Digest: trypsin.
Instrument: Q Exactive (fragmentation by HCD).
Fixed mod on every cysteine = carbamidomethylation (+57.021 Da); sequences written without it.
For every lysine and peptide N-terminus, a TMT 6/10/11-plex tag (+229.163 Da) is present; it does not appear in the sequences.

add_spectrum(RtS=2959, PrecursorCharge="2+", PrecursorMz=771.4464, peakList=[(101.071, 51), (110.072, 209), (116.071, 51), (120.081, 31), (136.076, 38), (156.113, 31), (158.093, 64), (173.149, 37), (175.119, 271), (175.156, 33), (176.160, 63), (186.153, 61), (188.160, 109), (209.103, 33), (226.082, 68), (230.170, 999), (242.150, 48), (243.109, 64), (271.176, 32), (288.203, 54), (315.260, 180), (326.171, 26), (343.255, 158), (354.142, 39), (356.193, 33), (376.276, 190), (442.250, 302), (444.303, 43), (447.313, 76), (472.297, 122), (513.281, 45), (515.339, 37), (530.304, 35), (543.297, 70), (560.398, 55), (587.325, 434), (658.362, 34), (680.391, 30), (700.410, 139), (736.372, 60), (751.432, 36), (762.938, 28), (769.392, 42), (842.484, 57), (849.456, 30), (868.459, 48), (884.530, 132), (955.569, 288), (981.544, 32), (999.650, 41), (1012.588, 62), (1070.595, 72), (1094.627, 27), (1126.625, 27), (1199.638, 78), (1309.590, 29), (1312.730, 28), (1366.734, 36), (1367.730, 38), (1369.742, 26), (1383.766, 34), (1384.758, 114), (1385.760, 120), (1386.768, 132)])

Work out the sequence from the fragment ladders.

Since the precursor at m/z 771.4464 has charge 2+, its neutral mass is 1540.878 Da.

y-ion series, C-terminus onward, starting at 19.018 (water plus a proton):
y1 175.119: +156.101 = R
y2 288.203: +113.084 = L/I
y4 530.304: +242.101 = a gap (could be N + Q, in either order)
y5 658.362: +128.058 = Q
y7 842.484: +184.122 = a gap (could be A + L/I, in either order)
y8 955.569: +113.085 = L/I
y9 1070.595: +115.026 = D
y10 1199.638: +129.043 = E
MH+ exceeds the last y ion by 342.25, corresponding to L/I with the terminal +229.16

Starting from a proton (1.007), the b series reads from the N-terminus:
b1 343.255: +342.248 = L/I with the terminal +229.16
b2 472.297: +129.042 = E
b3 587.325: +115.028 = D
b4 700.410: +113.085 = L/I
b6 884.530: +184.120 = a gap (could be A + L/I, in either order)
b7 1012.588: +128.058 = Q
b8 1126.625: +114.037 = N
Between the last b ion and the whole peptide (MH+ - H2O): 397.25 = a gap (residues unknown)

Joining the ladders at b 1126.625 and y 288.203: 128.06 = Q

Partial sequence: LEDL<gap 184.120>QNQLR. I and L are not distinguished.

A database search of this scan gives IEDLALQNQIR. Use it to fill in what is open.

184.120 = AL (calculated 184.121)
Peptide mass: 1540.878 Da (calculated).

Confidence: secure
Fragment assignments: 101.071 immonium Q, 158.093 y1-17, 175.119 y1, 230.170 tag ion, 271.176 y2-17, 288.203 y2, 315.260 a1, 343.255 b1, 356.193 internal LQN, 444.303 a2, 472.297 b2, 513.281 y4-17, 530.304 y4, 587.325 b3, 658.362 y5, 700.410 b4, 762.938 precursor-17^2+, 842.484 y7, 884.530 b6, 955.569 y8, 1012.588 b7, 1070.595 y9, 1126.625 b8, 1199.638 y10